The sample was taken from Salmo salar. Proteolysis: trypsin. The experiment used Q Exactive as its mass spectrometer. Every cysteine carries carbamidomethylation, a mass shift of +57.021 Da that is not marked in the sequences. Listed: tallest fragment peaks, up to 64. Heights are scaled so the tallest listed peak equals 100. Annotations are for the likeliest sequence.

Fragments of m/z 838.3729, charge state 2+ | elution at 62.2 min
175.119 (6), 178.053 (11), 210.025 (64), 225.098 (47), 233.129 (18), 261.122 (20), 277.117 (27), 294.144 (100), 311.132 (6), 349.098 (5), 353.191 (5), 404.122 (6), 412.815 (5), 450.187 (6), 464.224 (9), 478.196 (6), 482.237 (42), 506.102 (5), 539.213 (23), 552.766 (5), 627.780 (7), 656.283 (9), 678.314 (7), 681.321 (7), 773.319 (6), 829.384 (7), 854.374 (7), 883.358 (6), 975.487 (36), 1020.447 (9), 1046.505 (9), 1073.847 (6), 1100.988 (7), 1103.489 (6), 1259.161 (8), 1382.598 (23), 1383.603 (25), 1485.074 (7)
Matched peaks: 294.144 y2 +FQ, 225.098 b2 +SH, 353.191 b3 +K, 482.237 b4 +E, 1020.447 b8, 627.780 b10++ +YA, 656.283 b11++ +G, 1382.598 b12 +A, 277.117 y2-NH3, 464.224 b4-H2O, 829.384 precursor-H2O++, 233.129 PY-CO internal, 261.122 PY internal, 539.213 PYYD internal, 1383.603 b12 iso1
Peptide: SHKEPYYDYAGAFQ (secure, 99%)
Molecular formula: C78H102N18O24
Matched intensity: 61%
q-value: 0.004
Precursor neutral mass: 1674.731 Da